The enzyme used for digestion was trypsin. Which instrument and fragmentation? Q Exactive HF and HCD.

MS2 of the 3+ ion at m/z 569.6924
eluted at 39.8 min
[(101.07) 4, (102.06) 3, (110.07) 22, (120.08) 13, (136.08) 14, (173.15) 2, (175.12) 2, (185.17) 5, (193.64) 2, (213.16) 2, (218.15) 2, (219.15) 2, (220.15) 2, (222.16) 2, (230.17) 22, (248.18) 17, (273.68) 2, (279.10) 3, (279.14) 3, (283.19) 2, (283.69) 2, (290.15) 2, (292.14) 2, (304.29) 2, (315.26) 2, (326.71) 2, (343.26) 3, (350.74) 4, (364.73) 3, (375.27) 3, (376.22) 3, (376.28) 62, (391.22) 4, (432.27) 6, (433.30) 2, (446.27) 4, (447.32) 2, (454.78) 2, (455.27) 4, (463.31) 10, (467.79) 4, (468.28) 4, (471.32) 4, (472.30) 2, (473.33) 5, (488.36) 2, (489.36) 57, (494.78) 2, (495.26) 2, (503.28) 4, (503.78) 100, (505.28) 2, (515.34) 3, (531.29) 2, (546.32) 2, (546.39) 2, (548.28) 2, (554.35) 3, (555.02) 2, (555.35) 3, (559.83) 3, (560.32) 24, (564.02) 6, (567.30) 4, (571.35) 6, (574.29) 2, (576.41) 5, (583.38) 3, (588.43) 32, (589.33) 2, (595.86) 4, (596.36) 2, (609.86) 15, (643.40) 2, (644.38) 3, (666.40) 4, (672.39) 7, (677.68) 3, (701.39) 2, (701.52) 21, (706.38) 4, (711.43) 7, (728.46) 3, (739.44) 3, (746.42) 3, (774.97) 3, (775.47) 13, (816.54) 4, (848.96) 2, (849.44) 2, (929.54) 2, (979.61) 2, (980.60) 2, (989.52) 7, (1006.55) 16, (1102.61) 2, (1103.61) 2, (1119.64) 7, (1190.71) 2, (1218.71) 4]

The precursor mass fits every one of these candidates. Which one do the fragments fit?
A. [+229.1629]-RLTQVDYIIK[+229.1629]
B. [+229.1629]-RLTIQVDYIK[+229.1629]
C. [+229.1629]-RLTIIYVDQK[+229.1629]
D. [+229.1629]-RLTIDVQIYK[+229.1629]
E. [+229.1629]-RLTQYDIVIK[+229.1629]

E fits best. Matched b and y ions per candidate: 9 for A, 6 for B, 3 for C, 3 for D and 16 for E.

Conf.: 99%
Peak assignments: immonium Q (101.07), immonium Y (136.08), int. IV-28 (185.17), b1^2 (193.64), int. IV (213.16), tag ion (230.17), int. YD (279.10), b4^2 (364.73), y1 (376.28), b5^2 (446.27), y2 (489.36), b6-18^2 (494.78), b6-17^2 (495.26), b6^2 (503.78), b7^2 (560.32), precursor-17^3 (564.02), b3-17 (583.38), y3 (588.43), b8^2 (609.86), b9^2 (666.40), y4 (701.52), b4-17 (711.43), b4 (728.46), y5 (816.54), b6-17 (989.52), b6 (1006.55), b7-17 (1102.61), b7-17 M+1 (1103.61), b7 (1119.64), a8 (1190.71), b8 (1218.71)